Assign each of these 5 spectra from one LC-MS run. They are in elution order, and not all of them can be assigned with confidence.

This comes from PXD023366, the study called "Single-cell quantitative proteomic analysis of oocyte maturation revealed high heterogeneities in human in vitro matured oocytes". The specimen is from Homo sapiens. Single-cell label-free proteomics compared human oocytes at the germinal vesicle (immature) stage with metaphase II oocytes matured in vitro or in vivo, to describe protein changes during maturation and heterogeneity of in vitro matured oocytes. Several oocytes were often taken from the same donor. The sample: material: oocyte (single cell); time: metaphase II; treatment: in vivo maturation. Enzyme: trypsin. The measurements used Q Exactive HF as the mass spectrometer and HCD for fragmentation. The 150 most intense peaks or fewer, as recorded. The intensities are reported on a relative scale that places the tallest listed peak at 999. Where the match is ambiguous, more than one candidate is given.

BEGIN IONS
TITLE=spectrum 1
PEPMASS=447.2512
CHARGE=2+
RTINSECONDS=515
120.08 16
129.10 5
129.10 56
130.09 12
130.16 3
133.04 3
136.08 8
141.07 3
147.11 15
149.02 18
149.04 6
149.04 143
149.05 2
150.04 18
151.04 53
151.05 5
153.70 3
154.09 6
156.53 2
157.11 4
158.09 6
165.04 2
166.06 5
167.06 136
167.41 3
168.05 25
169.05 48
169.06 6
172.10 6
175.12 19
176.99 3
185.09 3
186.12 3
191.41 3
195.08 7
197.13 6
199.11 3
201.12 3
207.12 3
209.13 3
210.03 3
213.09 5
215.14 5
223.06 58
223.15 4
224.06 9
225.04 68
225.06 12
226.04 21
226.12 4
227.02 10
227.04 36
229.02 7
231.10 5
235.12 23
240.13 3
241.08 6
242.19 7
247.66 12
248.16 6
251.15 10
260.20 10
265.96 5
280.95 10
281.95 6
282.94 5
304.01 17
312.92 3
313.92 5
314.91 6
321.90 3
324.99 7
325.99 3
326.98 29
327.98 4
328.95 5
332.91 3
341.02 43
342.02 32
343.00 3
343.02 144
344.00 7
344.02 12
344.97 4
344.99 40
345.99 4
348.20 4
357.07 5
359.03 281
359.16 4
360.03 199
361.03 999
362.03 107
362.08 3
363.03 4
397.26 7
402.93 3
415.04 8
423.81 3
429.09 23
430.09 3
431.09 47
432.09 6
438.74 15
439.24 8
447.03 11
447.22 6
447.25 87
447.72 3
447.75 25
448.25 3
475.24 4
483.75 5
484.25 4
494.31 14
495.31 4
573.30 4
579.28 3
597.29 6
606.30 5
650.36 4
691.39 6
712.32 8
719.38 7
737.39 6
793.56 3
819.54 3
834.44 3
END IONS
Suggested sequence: RSFQSLR
Confidence: weak, 60%
Alternative assignments: nothing close
Fragment ions: 175.12 y_1 +R; 650.36 y_5; 737.39 y_6 +S; 606.30 b_5; 719.38 b_6 +L; 157.11 y_1-H2O; 158.09 y_1-NH3; 691.39 a_6; 438.74 precursor-NH3(2+); 447.25 precursor(2+); 120.08 imm(F); 439.24 precursor-NH3(2+) iso1; 447.75 precursor(2+) iso1; 448.25 precursor(2+) iso2

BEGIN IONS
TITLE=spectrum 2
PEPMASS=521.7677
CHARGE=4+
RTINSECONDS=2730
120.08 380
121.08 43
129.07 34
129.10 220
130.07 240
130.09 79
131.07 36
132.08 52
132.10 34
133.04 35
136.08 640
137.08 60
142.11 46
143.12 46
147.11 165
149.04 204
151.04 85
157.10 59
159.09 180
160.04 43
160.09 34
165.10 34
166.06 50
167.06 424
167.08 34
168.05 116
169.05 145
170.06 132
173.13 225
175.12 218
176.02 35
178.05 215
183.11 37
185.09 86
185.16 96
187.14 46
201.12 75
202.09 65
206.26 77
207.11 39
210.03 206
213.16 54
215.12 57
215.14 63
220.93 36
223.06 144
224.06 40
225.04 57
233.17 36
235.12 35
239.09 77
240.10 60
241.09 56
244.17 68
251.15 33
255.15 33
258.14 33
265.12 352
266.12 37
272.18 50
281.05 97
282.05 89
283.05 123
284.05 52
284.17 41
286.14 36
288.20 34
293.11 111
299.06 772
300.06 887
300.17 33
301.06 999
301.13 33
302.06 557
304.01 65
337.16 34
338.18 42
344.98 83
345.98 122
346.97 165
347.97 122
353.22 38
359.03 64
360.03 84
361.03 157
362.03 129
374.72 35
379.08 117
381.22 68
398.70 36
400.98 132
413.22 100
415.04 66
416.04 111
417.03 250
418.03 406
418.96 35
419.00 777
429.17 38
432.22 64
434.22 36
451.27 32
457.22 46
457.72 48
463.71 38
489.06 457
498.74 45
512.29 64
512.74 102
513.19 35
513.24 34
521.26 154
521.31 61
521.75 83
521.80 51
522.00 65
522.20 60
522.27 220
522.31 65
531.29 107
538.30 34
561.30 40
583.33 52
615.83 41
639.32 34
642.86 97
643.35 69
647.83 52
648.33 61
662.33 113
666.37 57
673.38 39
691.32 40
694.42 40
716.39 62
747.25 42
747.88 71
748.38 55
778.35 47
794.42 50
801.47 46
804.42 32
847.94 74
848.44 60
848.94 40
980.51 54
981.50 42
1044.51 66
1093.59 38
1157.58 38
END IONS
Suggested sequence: YEPSITVHLWQM(ox)AVHTR
Confidence: very strong, 99%
Alternative assignments: nothing close
PTMs: oxidation on M12
Monoisotopic mass: 2083.0309 Da
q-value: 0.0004
Fragment ions: 175.12 y_1 +R; 413.22 y_3 +HT; 207.11 y_3(2+); 512.29 y_4 +V; 583.33 y_5 +A; 1044.51 y_8 +WQM(ox); 1157.58 y_9 +L; 647.83 y_10(2+) +H; 432.22 y_10(3+); 747.88 y_12(2+) +TV; 804.42 y_13(2+) +I; 847.94 y_14(2+) +S; 293.11 b_2 +YE; 691.32 b_6; 666.37 y_6-CH4SO; 794.42 y_7-CH4SO; 980.51 y_8-CH4SO; 1093.59 y_9-CH4SO; 615.83 y_10-CH4SO(2+); 639.32 y_10-NH3(2+); 265.12 a_2; 136.08 imm(Y); 159.09 imm(W); 137.08 imm(Y) iso1; 160.09 imm(W) iso1; 266.12 a_2 iso1; 648.33 y_10(2+) iso1; 748.38 y_12(2+) iso1; 848.44 y_14(2+) iso1; 848.94 y_14(2+) iso2; 981.50 y_8-CH4SO iso1

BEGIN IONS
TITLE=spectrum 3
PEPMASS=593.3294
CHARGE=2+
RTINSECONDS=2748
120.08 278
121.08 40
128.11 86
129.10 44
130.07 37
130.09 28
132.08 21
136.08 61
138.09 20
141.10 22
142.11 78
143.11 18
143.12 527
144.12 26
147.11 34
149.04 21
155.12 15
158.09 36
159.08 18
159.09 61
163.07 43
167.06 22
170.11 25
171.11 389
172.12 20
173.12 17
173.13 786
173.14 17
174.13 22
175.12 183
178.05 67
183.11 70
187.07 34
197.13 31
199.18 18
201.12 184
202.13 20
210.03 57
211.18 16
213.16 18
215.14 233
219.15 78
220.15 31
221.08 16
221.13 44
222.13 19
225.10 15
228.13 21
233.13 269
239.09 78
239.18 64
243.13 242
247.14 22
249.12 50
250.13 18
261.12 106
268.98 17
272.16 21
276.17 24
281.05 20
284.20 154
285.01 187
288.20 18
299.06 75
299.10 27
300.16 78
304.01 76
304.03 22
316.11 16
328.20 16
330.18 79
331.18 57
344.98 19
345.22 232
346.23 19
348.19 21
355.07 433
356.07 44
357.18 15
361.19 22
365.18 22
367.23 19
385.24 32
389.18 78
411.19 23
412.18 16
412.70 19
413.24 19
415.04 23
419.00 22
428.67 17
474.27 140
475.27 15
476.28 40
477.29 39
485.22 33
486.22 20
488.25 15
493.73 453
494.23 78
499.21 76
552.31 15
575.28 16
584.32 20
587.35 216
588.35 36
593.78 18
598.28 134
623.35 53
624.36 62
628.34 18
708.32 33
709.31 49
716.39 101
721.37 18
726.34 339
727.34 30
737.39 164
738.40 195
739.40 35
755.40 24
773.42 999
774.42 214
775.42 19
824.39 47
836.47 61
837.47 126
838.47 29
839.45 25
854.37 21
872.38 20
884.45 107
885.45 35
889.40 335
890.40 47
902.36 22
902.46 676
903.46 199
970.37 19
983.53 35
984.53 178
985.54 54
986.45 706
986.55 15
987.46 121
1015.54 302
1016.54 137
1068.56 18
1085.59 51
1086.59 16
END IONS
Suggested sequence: GILEGELEGIR
Confidence: very strong, 99%
Alternative assignments: nothing close
PTMs: none
Monoisotopic mass: 1184.6401 Da
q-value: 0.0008
Fragment ions: 175.12 y_1 +R; 288.20 y_2 +I; 345.22 y_3 +G; 474.27 y_4 +E; 587.35 y_5 +L; 716.39 y_6 +E; 773.42 y_7 +G; 902.46 y_8 +E; 1015.54 y_9 +L; 171.11 b_2 +GI; 284.20 b_3 +L; 413.24 b_4 +E; 158.09 y_1-NH3; 328.20 y_3-NH3; 755.40 y_7-H2O; 884.45 y_8-H2O; 143.12 a_2; 385.24 a_4; 584.32 precursor-H2O(2+); 300.16 internal LEG; 316.11 internal EGE; 144.12 a_2 iso1; 172.12 b_2 iso1; 346.23 y_3 iso1; 475.27 y_4 iso1; 588.35 y_5 iso1; 774.42 y_7 iso1; 775.42 y_7 iso2; 885.45 y_8-H2O iso1; 903.46 y_8 iso1; 1016.54 y_9 iso1
Likely co-fragmented peptide: VTFVNFTVTR [z=2] - 201.12 b_2; 276.17 y_2; 348.19 b_3; 476.28 y_4; 623.35 y_5; 737.39 y_6; 836.47 y_7; 983.53 y_8

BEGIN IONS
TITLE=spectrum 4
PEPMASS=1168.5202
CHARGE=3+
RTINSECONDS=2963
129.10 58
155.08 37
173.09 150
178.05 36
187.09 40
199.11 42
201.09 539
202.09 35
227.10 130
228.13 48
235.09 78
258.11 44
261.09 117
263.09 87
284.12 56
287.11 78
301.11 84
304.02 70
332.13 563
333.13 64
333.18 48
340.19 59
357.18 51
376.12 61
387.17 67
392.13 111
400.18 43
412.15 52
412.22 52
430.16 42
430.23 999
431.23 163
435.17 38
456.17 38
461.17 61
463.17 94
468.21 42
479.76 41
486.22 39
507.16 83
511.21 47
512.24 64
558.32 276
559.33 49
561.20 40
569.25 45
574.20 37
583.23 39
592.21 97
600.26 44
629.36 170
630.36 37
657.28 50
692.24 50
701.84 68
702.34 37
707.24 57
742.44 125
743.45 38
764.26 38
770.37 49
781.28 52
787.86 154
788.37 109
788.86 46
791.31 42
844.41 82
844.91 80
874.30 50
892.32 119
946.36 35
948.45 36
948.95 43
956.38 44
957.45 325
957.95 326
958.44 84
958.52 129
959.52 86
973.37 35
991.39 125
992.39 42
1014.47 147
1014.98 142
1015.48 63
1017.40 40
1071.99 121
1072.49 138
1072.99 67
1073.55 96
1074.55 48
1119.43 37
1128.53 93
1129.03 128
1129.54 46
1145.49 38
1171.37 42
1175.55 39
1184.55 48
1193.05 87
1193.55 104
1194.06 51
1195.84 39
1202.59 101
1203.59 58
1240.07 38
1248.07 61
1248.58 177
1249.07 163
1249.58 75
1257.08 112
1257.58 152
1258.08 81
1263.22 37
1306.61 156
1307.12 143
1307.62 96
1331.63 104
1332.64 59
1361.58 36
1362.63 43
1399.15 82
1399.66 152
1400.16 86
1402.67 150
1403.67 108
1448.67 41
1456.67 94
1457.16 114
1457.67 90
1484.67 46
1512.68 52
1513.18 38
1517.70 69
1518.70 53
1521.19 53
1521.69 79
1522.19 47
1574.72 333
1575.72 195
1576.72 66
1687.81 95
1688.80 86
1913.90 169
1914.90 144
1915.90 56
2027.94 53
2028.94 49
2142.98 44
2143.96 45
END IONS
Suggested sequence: AEMMEDGQVQEIDNPELGDAEEDSELAKPGEK
Confidence: very strong, 99%
Alternative assignments: nothing close
PTMs: none
Monoisotopic mass: 3502.5240 Da
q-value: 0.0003
Fragment ions: 333.18 y_3 +GEK; 430.23 y_4 +P; 558.32 y_5 +K; 629.36 y_6 +A; 742.44 y_7 +L; 958.52 y_9 +SE; 479.76 y_9(2+); 1073.55 y_10 +D; 1202.59 y_11 +E; 1331.63 y_12 +E; 1402.67 y_13 +A; 701.84 y_13(2+); 1517.70 y_14 +D; 1574.72 y_15 +G; 787.86 y_15(2+); 1687.81 y_16 +L; 844.41 y_16(2+); 1913.90 y_18 +PE; 957.45 y_18(2+); 2027.94 y_19 +N; 1014.47 y_19(2+); 2142.98 y_20 +D; 1071.99 y_20(2+); 1128.53 y_21(2+) +I; 1193.05 y_22(2+) +E; 1257.08 y_23(2+) +Q; 1306.61 y_24(2+) +V; 1399.15 y_26(2+) +GQ; 1456.67 y_27(2+) +D; 1521.19 y_28(2+) +E; 201.09 b_2 +AE; 332.13 b_3 +M; 463.17 b_4 +M; 592.21 b_5 +E; 707.24 b_6 +D; 764.26 b_7 +G; 892.32 b_8 +Q; 991.39 b_9 +V; 1361.58 b_12 +QEI; 129.10 y_1-H2O; 412.22 y_4-H2O; 948.45 y_18-H2O(2+); 1248.07 y_23-H2O(2+); 1512.68 y_28-NH3(2+); 574.20 b_5-H2O; 874.30 b_8-H2O; 973.37 b_9-H2O; 173.09 a_2; 435.17 a_4; 155.08 internal PG; 199.11 internal PE-CO; 227.10 internal PE; 228.13 internal QV; 235.09 internal MM-CO; 258.11 internal QE; 261.09 internal EM; 263.09 internal MM; 284.12 internal PGE; 301.11 internal DGQ; 340.19 internal PEL; 357.18 internal VQE; 376.12 internal MED; 392.13 internal EMM; 400.18 internal DGQV; 456.17 internal DNPE; 486.22 internal QEID; 507.16 internal MMED; 512.24 internal PELGD; 202.09 b_2 iso1; 333.13 b_3 iso1; 431.23 y_4 iso1; 559.33 y_5 iso1; 630.36 y_6 iso1; 702.34 y_13(2+) iso1; 743.45 y_7 iso1; 788.37 y_15(2+) iso1; 788.86 y_15(2+) iso2; 844.91 y_16(2+) iso1; 948.95 y_18-H2O(2+) iso1; 957.95 y_18(2+) iso1; 959.52 y_9 iso1; 992.39 b_9 iso1; 1014.98 y_19(2+) iso1; 1015.48 y_19(2+) iso2; 1072.49 y_20(2+) iso1; 1072.99 y_20(2+) iso2; 1074.55 y_10 iso1; 1129.03 y_21(2+) iso1; 1129.54 y_21(2+) iso2; 1193.55 y_22(2+) iso1; 1194.06 y_22(2+) iso2; 1203.59 y_11 iso1; 1248.58 y_23-H2O(2+) iso1; 1257.58 y_23(2+) iso1; 1258.08 y_23(2+) iso2; 1307.12 y_24(2+) iso1; 1307.62 y_24(2+) iso2; 1332.64 y_12 iso1; 1399.66 y_26(2+) iso1; 1400.16 y_26(2+) iso2; 1403.67 y_13 iso1; 1457.16 y_27(2+) iso1; 1457.67 y_27(2+) iso2; 1513.18 y_28-NH3(2+) iso1; 1518.70 y_14 iso1; 1521.69 y_28(2+) iso1; 1522.19 y_28(2+) iso2; 1575.72 y_15 iso1; 1576.72 y_15 iso2; 1688.80 y_16 iso1; 1914.90 y_18 iso1; 1915.90 y_18 iso2; 2028.94 y_19 iso1

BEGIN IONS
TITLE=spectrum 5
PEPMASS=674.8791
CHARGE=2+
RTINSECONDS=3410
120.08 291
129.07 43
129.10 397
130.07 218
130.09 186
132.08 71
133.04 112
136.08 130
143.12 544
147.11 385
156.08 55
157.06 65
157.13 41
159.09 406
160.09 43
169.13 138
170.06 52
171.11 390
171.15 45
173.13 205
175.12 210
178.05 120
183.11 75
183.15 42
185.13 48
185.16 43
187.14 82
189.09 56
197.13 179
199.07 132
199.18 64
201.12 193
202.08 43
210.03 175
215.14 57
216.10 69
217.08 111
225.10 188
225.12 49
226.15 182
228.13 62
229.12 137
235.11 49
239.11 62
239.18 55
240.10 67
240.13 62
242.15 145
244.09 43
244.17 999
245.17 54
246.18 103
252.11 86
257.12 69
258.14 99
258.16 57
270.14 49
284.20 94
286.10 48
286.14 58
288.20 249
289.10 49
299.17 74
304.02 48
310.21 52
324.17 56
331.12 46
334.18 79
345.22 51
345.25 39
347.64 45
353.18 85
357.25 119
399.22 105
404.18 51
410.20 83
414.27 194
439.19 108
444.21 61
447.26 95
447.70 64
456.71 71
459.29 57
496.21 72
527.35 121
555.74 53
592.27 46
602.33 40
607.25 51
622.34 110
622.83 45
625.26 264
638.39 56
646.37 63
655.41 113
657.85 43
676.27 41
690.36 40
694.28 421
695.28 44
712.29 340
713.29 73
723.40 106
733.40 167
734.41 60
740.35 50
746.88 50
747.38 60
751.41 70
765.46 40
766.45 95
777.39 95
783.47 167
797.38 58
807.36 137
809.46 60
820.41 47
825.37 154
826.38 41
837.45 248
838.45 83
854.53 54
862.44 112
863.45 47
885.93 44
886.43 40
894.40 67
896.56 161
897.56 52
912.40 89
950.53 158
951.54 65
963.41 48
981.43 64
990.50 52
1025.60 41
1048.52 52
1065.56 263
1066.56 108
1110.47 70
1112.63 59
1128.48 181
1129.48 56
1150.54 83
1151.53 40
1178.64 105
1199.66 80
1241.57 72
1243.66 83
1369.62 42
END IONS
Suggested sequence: GILDLNTYNVVK
Confidence: very strong, 99%
Alternative assignments: nothing close
PTMs: none
Monoisotopic mass: 1347.7398 Da
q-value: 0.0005
Fragment ions: 147.11 y_1 +K; 246.18 y_2 +V; 345.25 y_3 +V; 459.29 y_4 +N; 723.40 y_6 +TY; 837.45 y_7 +N; 950.53 y_8 +L; 1065.56 y_9 +D; 1178.64 y_10 +L; 646.37 y_11(2+) +I; 171.11 b_2 +GI; 284.20 b_3 +L; 399.22 b_4 +D; 129.10 y_1-H2O; 130.09 y_1-NH3; 820.41 y_7-NH3; 1048.52 y_9-NH3; 143.12 a_2; 444.21 internal DLNT; 136.08 imm(Y); 838.45 y_7 iso1; 951.54 y_8 iso1; 1066.56 y_9 iso1